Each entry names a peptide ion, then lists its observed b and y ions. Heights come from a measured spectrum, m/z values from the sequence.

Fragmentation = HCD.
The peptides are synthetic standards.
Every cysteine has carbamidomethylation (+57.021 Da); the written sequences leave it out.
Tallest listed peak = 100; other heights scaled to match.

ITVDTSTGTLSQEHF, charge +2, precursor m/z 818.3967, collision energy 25
215.139 74 b2
303.145 18 y2
314.207 3 b3
429.234 42 b4
432.188 11 y3
530.282 26 b5
560.246 17 y4
604.283 8 y11²⁺
617.314 8 b6
647.278 67 y5
661.797 7 y12²⁺
711.331 36 y13²⁺
718.362 7 b7
735.857 8 b14²⁺
760.362 34 y6
761.855 23 y14²⁺
775.383 5 b8
861.410 31 y7
876.431 10 b9
918.432 100 y8
989.515 4 b10
1019.479 78 y9
1106.511 99 y10
1207.559 57 y11
1322.586 84 y12
1421.654 41 y13
1522.702 6 y14

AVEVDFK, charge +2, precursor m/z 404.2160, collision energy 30
147.113 27 y1
171.113 44 b2
294.181 100 y2
300.155 4 b3
368.697 1 y6²⁺
409.208 35 y3
508.277 25 y4
637.319 95 y5
736.388 9 y6

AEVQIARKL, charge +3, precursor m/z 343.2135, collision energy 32
132.102 7 y1
201.087 21 b2
244.171 3 y4²⁺
260.197 10 y2
300.713 3 y5²⁺
364.742 4 y6²⁺
414.277 3 y7²⁺
416.298 11 y3
487.335 84 y4
600.419 100 y5
728.478 51 y6